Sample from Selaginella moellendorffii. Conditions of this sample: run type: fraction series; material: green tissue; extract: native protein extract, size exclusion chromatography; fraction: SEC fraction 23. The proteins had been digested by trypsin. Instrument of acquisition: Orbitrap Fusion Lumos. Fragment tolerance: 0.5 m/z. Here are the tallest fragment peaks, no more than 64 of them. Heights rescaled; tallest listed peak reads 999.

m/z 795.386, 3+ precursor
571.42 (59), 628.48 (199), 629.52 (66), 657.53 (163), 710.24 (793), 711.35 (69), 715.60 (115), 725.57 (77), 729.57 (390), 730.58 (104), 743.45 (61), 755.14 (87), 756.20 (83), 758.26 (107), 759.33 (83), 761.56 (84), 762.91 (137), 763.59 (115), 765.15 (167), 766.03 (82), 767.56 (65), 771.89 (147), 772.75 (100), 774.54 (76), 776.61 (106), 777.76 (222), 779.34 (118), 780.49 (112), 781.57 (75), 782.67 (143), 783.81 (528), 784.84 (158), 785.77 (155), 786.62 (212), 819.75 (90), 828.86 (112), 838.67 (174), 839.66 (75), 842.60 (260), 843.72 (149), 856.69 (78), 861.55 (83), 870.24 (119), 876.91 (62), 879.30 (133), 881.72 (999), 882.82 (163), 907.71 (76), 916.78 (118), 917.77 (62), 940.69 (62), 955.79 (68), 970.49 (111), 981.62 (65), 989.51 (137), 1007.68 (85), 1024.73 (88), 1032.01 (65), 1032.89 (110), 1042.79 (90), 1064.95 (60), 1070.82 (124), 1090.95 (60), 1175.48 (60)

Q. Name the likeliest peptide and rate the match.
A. EQLDKEIGEGSQDLLTGYSSSK
P(correct): 0.99
Alternatives: none in contention

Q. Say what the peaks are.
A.
ion	m/z
y5	571.42
y6	628.48
y6 isotope	629.52
b13++ or a6	715.60
b6-H2O	725.57
y7	729.57
y7 isotope	730.58
b6	743.45
y15++	765.15
b15++	828.86
b7-H2O	838.67
y8	842.60
y8 isotope	843.72
b7	856.69
b16++	879.30
b17++	907.71
y9	955.79
y19++	1007.68
b19++	1032.89
b9	1042.79
y10	1070.82

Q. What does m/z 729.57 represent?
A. The peak at m/z 729.57 is y7: the last 7 residues (TGYSSSK), charge 1+.

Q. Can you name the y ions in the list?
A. y5, y6, y7, y8, y9, y10, y15 and y19.

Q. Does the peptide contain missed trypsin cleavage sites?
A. Missed cleavage count: 1; located after K5.